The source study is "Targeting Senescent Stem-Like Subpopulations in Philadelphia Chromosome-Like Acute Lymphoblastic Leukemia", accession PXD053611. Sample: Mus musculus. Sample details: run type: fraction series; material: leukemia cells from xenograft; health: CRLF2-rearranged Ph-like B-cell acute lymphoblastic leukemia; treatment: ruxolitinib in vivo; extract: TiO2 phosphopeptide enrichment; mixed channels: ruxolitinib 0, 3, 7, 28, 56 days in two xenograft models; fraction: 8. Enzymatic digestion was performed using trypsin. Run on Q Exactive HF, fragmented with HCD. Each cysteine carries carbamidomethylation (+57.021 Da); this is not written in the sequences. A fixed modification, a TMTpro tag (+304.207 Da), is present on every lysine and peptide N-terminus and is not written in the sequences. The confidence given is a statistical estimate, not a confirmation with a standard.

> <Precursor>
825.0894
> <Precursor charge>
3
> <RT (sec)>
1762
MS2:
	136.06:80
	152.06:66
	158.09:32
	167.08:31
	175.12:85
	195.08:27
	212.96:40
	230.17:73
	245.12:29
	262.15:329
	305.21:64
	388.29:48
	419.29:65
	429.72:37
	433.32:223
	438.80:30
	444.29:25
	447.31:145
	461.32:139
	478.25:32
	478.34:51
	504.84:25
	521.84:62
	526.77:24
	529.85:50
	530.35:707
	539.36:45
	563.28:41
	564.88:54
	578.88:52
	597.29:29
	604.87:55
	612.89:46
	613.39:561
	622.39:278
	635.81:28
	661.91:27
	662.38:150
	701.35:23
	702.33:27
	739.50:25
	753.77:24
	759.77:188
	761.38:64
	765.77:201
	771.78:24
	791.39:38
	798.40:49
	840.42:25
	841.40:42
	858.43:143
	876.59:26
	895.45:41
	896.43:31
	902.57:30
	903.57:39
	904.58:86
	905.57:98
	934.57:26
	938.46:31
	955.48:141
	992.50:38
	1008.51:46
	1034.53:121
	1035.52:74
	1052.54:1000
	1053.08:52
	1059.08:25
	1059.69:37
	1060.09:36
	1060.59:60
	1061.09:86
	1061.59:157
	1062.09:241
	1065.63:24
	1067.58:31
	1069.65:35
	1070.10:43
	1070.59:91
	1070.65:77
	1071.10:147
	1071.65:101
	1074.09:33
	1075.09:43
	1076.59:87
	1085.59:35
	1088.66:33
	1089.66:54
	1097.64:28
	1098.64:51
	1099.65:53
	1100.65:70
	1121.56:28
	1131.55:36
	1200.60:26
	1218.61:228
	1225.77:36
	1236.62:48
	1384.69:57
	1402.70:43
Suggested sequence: RKPS(+79.97)PS(+79.97)PPPPTATESR (very high, 99%)
Share of listed intensity explained: 44% | Cleavages seen: 9 of 15 | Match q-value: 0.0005 | From protein: SWI/SNF complex subunit SMARCC1 (Smarcc1, P97496) | Location: 324-339 | Protein's organism: Mus musculus | Observed mass: 2472.246 Da | Residues whose order the peaks leave open: P3-S6, P10-T11, A12-E14
Fragment annotation:
175.12	y1+
262.15	y2+
563.28	y5+
761.38	y7+
858.43	y8+
429.72	y8++
955.48	y9+
478.25	y9++
1052.54	y10+
526.77	y10++
461.32	b1+
447.31	b2++
158.09	y1-NH3+
245.12	y2-NH3+
840.42	y8-H2O+
841.40	y8-NH3+
938.46	y9-NH3+
1034.53	y10-H2O+
1035.52	y10-NH3+
1121.56	y11-H3PO4+
1218.61	y12-H3PO4+
876.59	b2-NH3+
438.80	b2-NH3++
1059.69	b4-H3PO4+
530.35	b4-H3PO4++
578.88	b5-H3PO4++
662.38	b6-H3PO4++
597.29	PPTATE internal
305.21	intact tag